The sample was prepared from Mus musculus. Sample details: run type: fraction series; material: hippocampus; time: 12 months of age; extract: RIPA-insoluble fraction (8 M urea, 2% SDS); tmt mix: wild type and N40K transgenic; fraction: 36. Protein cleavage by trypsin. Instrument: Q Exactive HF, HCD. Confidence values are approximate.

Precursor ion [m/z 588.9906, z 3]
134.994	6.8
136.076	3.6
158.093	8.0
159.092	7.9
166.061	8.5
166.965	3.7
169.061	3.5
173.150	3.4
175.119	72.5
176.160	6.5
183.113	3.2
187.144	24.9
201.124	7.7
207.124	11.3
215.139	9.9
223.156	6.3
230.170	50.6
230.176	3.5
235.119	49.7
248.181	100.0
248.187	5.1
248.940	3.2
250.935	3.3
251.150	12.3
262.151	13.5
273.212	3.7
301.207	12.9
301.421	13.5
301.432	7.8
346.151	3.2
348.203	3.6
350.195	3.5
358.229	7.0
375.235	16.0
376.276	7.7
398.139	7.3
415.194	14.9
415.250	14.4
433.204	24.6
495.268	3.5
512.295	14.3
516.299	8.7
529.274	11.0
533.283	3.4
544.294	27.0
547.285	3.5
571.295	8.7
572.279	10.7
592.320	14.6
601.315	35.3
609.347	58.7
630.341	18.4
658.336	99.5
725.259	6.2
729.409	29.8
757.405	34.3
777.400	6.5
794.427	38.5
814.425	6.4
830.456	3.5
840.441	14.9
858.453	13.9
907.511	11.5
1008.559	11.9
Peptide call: (tmt)-AGGEGGVTLGQPHLSR, probability 99%
Bonds covered: 14 of 15; Order not fixed by the main ion series: G10-Q11
Labelled peaks:
mz,ion
658.336,b6
175.119,y1
609.347,y5
230.170,cleaved tag
235.119,int(PH)
794.427,y7
601.315,b5
757.405,b7
729.409,a7
544.294,b4
187.144,int(TL-28)
630.341,a6
375.235,y3
840.441,b8-18
592.320,y5-17
415.250,b3
512.295,y4
858.453,b8
262.151,y2
301.207,b1
251.150,int(HL)
1008.559,y9
907.511,y8
207.124,int(PH-28)
215.139,int(TL)
516.299,a4
158.093,y1-17
201.124,int(VT)
358.229,b2
777.400,y7-17
223.156,int(HL-28)
273.212,a1
348.203,int(PHL)
830.456,a8
495.268,y4-17
183.113,int(VT-18)